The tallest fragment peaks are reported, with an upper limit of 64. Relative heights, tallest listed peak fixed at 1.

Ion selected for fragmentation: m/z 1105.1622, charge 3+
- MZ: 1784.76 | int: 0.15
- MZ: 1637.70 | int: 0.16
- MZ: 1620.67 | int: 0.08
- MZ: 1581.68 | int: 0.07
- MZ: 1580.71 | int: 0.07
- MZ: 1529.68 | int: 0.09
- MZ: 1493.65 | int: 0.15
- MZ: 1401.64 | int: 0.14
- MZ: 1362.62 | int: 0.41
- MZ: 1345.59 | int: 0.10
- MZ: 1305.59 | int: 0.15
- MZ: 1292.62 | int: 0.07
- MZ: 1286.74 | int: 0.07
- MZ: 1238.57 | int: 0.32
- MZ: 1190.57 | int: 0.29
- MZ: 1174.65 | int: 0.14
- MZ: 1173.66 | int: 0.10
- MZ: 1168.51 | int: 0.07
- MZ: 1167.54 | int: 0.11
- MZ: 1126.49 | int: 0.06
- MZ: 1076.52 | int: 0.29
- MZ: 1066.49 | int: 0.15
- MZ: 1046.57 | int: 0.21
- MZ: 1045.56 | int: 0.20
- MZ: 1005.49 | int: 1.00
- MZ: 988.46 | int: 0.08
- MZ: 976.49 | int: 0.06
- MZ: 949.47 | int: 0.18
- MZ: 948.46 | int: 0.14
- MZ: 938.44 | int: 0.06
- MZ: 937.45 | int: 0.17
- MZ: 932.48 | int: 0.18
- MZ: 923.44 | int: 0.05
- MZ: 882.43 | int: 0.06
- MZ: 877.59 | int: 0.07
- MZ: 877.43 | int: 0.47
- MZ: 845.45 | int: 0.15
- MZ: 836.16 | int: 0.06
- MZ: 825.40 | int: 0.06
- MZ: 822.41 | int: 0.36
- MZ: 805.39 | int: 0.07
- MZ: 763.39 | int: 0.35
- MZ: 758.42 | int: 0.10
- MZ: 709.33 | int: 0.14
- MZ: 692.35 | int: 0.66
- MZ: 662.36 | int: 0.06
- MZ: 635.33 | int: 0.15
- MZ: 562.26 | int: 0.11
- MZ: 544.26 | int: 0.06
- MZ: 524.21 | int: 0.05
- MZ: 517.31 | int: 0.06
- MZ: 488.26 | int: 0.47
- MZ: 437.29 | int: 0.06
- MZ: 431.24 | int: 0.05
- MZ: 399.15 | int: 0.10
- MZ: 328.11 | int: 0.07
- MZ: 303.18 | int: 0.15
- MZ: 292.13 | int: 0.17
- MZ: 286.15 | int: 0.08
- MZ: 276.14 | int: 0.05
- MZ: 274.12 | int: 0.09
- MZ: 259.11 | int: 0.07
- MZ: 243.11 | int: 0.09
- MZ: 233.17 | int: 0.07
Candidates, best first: {"KGNFDFIN(+0.98)ETAYQFGSMGDNAGANAGFGQQR": "98%"}
Calculated monoisotopic mass: 3312.4531 Da
Error: +3.5 ppm
Bonds covered: 25 of 30
Protein match: Alginate export domain-containing protein (NITMOv2_4425, A0A0K2GIM6)
Species: Nitrospira moscoviensis
Observed mass: 3312.465 Da
Fragment matches: 303.18 = y(2) +QR | 431.24 = y(3) +Q | 488.26 = y(4) +G | 635.33 = y(5) +F | 692.35 = y(6) +G | 763.39 = y(7) +A | 877.43 = y(8) +N | 948.46 = y(9) +A | 1005.49 = y(10) +G | 1076.52 = y(11) +A | 1190.57 = y(12) +N | 1305.59 = y(13) +D | 1362.62 = y(14) +G | 1493.65 = y(15) +M | 1580.71 = y(16) +S | 1637.70 = y(17) +G | 1784.76 = y(18) +F | 562.26 = b(5) | 709.33 = b(6) +F | 822.41 = b(7) +I | 937.45 = b(8) +N(+0.98) | 1066.49 = b(9) +E | 1167.54 = b(10) +T | 1238.57 = b(11) +A | 1401.64 = b(12) +Y | 1529.68 = b(13) +Q | 286.15 = y(2)-NH3 | 988.46 = y(10)-NH3 | 1345.59 = y(14)-NH3 | 1620.67 = y(17)-NH3 | 544.26 = b(5)-H2O | 805.39 = b(7)-NH3 | 243.11 = int NAG | 276.14 = int QF | 292.13 = int YQ

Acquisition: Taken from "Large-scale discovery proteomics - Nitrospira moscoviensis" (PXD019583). Sample source (organism): Nitrospira moscoviensis. Sample conditions: strain: M-1; genome: NZ_CP011801.1; material: cells; medium: NOB mineral salts medium with nitrite; setting: membrane bioreactor, steady state; extract: membrane protein fraction (DDM solubilised). Proteolysis was carried out with trypsin. These spectra were measured on Q Exactive.